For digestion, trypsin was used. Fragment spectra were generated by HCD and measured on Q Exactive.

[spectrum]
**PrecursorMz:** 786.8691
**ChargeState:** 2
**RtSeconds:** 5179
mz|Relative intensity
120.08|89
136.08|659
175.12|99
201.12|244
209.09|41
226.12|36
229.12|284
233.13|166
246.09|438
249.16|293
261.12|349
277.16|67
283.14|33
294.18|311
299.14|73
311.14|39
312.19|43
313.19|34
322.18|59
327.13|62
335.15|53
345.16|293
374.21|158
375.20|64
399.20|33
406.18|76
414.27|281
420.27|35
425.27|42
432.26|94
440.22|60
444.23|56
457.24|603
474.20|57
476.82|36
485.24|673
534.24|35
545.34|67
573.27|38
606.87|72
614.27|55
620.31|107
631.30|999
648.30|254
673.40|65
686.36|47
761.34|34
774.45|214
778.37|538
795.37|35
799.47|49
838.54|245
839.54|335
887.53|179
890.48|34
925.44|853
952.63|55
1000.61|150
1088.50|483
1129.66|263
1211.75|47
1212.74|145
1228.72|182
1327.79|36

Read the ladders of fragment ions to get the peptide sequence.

With a charge of 2+, the precursor at m/z 786.8691 amounts to 1571.724 Da as a neutral molecule.

y-ion ladder, read starting at the C-terminus, from H2O plus a proton (19.018):
y1 175.12: +156.10 = R
y2 335.15: +160.03 = C(+57.02)
y3 406.18: +71.03 = A
y4 534.24: +128.06 = Q
y5 631.30: +97.06 = P
y6 778.37: +147.07 = F
y7 925.44: +147.07 = F
y8 1088.50: +163.06 = Y
Spacing between the final y ion and MH+: 484.23 = a gap (residues unknown)

Start at 1.007 (a proton) and follow the b series from the N-terminus:
b2 209.09: +208.08 = a mass that would fit A + H
b3 322.18: +113.09 = L/I
b4 485.24: +163.06 = Y
b5 648.30: +163.06 = Y
b6 795.37: +147.07 = F

These steps get as far as <208.08>LYYFFPQAC[Carbamidomethyl]R, leaving the gaps open. L is written for L/I.

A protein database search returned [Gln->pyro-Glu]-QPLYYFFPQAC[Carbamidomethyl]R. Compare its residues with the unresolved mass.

[Gln->pyro-Glu]-QP accounts for the 208.08 gap (calc. 208.085).
Peptide mass: 1571.723 Da (calculated).

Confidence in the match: 0.99
Ions assigned: immonium F 120.08, immonium Y 136.08, y1 175.12, b2 209.09, internal PQ 226.12, internal LY-CO 249.16, internal LY 277.16, internal YF-CO 283.14, a3 294.18, internal YY-CO 299.14, internal YF 311.14, b3 322.18, internal YY 327.13, y2 335.15, internal PLY 374.21, y3 406.18, internal LYY 440.22, internal FPQA 444.23, a4 457.24, internal YYF 474.20, b4 485.24, y4 534.24, y5-NH3 614.27, a5 620.31, y5 631.30, b5 648.30, y6-NH3 761.34, y6 778.37, b6 795.37, y7 925.44, y8 1088.50